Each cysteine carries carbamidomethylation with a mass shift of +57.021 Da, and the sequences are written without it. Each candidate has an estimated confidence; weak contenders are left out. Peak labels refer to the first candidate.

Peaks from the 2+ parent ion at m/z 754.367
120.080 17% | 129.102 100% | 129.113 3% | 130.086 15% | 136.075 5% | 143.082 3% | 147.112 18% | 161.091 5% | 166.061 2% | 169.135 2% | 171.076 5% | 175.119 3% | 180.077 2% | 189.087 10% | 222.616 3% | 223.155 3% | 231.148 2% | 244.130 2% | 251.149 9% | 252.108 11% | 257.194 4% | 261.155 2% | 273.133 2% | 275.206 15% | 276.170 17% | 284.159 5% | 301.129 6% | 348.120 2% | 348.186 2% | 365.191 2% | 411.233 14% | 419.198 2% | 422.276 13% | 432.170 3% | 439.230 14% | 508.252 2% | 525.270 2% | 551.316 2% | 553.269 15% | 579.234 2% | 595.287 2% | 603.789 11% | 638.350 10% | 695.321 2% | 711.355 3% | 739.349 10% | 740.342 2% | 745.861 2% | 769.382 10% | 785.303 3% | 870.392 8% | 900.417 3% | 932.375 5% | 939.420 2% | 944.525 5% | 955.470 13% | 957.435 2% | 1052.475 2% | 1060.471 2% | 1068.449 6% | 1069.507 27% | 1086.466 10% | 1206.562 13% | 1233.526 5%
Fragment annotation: 147.112 y1; 275.206 y2; 422.276 y3; 551.316 y4; 638.350 y5; 769.382 y6; 955.470 y7; 1069.507 y8; 1206.562 y9; 603.789 y9++; 189.087 b2; 439.230 b4; 553.269 b5; 739.349 b6; 870.392 b7; 957.435 b8; 1086.466 b9; 1233.526 b10; 129.102 y1-H2O; 130.086 y1-NH3; 257.194 y2-H2O; 1052.475 y8-NH3; 171.076 b2-H2O; 284.159 b3-H2O; 939.420 b8-H2O; 1068.449 b9-H2O; 161.091 a2; 411.233 a4; 711.355 a6; 745.861 precursor-NH3++; 223.155 internal LH-CO; 251.149 internal LH; 252.108 internal HN; 273.133 internal NW-CO; 276.170 internal FK; 301.129 internal NW; 348.120 internal MSE; 365.191 internal LHN; 432.170 internal NWM; 120.080 Imm-F
Top candidate: STLHNWMSEFKK
Confidence in the match: secure
Mods: none
Backbone bonds with an ion: 10 of 11
Protein: SWI/SNF-related matrix-associated actin-dependent regulator of chromatin subfamily A member 5 (Smarca5, Q91ZW3)
Location: 238-249
Protein's organism: Mus musculus
Measured neutral mass: 1506.719 Da
Residues whose order the peaks leave open: S1-T2

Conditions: This sample is of Mus musculus origin. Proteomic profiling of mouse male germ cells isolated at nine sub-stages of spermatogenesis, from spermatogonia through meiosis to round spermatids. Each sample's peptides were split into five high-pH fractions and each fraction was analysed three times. Digest: trypsin. Instrument: Q Exactive HF (fragmentation by HCD).